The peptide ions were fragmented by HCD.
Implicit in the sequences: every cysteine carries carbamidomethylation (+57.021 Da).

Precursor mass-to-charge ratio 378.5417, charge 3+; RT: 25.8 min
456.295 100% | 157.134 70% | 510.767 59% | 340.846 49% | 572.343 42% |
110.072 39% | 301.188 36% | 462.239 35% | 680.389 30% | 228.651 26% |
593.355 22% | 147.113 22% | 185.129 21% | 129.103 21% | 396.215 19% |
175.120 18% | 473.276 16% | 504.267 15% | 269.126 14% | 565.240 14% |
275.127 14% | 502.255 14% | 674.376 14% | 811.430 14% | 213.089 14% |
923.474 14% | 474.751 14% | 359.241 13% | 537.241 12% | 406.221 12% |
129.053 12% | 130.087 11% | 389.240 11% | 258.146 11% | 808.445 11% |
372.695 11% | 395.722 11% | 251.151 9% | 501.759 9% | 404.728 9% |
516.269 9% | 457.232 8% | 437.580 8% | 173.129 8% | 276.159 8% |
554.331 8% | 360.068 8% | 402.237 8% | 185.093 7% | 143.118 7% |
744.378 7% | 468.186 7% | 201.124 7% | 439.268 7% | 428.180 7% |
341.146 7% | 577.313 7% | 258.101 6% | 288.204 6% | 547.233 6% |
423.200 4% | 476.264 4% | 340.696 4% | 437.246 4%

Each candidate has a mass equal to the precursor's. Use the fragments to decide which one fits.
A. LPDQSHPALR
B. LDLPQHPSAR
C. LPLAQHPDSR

Pick A, LPDQSHPALR.

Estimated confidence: 99%
Assignments: 110.072: imm(H), 157.134: internal AL-CO, 175.120: y1, 185.093: internal PD-CO, 185.129: internal AL, 213.089: internal PD, 228.651: y4 2+, 288.204: y2, 340.696: y6 2+, 340.846: y9 3+, 341.146: internal PDQ, 359.241: y3, 395.722: y7-H2O 2+, 396.215: y7-NH3 2+, 404.728: y7 2+, 428.180: internal PDQS, 439.268: y4-NH3, 456.295: y4, 462.239: y8 2+, 468.186: internal DQSH, 501.759: y9-H2O 2+, 502.255: y9-NH3 2+, 510.767: y9 2+, 565.240: internal PDQSH, 593.355: y5, 680.389: y6, 808.445: y7, 923.474: y8